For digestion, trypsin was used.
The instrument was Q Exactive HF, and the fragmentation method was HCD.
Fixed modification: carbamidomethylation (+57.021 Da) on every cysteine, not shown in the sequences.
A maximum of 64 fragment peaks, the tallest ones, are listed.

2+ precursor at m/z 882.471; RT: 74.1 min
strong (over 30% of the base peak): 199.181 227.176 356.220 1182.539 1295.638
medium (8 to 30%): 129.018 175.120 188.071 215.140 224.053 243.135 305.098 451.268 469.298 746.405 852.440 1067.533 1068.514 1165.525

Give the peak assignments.
175.120 [y1] | 199.181 [a2] | 215.140 [LE-CO internal] | 227.176 [b2] | 243.135 [LE internal] | 356.220 [b3] | 451.268 [y3] | 469.298 [b4] | 852.440 [y6] | 1067.533 [y8] | 1165.525 [y9-NH3] | 1295.638 [y10]

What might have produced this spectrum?
LLELIDNTTNWYIR
Posterior probability: 0.99